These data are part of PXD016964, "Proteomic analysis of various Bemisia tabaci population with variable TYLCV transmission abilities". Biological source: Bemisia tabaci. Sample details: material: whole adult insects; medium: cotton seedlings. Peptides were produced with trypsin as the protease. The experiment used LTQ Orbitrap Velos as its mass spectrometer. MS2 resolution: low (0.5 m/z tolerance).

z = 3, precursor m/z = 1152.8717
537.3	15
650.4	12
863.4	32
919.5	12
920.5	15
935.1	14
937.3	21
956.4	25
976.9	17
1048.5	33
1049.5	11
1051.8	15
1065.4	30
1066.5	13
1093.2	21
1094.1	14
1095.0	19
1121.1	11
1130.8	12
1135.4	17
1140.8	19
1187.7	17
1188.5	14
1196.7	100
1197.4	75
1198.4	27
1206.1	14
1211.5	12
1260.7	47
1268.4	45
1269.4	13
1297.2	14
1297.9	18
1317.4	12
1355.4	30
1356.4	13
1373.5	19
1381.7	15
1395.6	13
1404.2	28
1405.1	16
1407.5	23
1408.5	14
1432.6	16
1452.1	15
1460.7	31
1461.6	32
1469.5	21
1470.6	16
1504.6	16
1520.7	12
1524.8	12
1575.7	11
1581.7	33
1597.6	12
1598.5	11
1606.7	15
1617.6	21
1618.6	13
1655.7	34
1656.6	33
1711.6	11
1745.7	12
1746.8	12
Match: MLSDFTELKPGDAVIQNGANSAC(mmts)GQNVIQLC(mmts)K
Assignment confidence: 0.99
Also possible: none close
Elemental formula: C144H238N40O48S5 | Intensity explained: 71% | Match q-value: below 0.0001 | Protein's organism: Bemisia tabaci | Observed mass: 3455.593 Da | Stretches of unproven order: M1-L2, S3-F5, E7-L8, P10-V14, G18-A19, G24-Q25, N26-V27
Annotated peaks: 1196.7 is y23++; 1197.4 is y10; 1260.7 is y24++; 1268.4 is y11; 1655.7 is b31++; 1048.5 is y9; 1581.7 is b30++; 863.4 is y7; 1460.7 is b28++; 1355.4 is y12; 1065.4 is b9; 1404.2 is b27++; 1198.4 is y10 isotope; 1617.6 is b15; 937.3 is b8; 1469.5 is y13; 1095.0 is b21++; 1297.9 is b25++; 976.9 is y18++; 1432.6 is y27++; 1470.6 is y13 isotope; 1504.6 is b14; 920.5 is y17++; 537.3 is y4; 1051.8 is b20++; 1606.7 is y30++; 1381.7 is y26++; 1066.5 is b9 isotope; 1618.6 is b15 isotope; 1356.4 is y12 isotope; 1269.4 is y11 isotope; 1317.4 is y25++ or b12-NH3; 1130.8 is b22++; 650.4 is y5; 1746.8 is b16 isotope; 1597.6 is y15; 1524.8 is b29++; 1745.7 is b16; 1049.5 is y9 isotope; 1598.5 is y15 isotope; 1711.6 is y16